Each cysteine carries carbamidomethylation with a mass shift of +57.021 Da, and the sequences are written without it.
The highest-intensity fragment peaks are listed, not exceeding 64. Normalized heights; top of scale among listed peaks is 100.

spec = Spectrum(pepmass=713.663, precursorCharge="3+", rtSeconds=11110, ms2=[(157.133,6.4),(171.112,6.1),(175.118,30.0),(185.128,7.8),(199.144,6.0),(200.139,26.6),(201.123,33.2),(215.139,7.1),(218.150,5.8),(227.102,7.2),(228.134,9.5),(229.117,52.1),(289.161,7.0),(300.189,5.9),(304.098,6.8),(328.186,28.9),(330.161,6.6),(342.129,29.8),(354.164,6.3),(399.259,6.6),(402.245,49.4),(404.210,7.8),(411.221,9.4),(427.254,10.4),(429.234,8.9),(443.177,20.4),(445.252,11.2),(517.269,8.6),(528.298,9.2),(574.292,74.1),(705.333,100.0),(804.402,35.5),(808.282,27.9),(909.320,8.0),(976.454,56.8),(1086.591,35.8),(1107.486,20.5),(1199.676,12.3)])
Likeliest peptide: VEVVTPEDYMGDVMGDLNR
Certainty: very high, 99%
Close rivals: -
Modified residues: none; Elemental formula: C90H143N23O33S2; Share of listed intensity explained: 79%; Backbone bonds with an ion: 13 of 18; Precursor neutral mass: 2137.967 Da
Peak identities: 705.333 y6 | 574.292 y5 | 976.454 y9 | 229.117 b2 | 402.245 y3 | 804.402 y7 | 201.123 a2 | 175.118 y1 | 342.129 internal PED | 328.186 b3 | 200.139 internal LN-CO | 1107.486 y10 | 443.177 internal TPED | 427.254 b4 | 228.134 internal LN | 528.298 b5 | 429.234 internal EVVT | 517.269 y4 | 227.102 internal PE | 289.161 y2 | 399.259 a4 | 199.144 internal VV | 300.189 a3

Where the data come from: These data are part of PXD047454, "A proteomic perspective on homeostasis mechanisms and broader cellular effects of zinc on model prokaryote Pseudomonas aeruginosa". Organism: Pseudomonas aeruginosa PAO1. Sample conditions: material: cells; medium: M9 minimal medium; time: 16 h (mid-log phase). The sample was digested using trypsin. Instrument of acquisition: Q Exactive.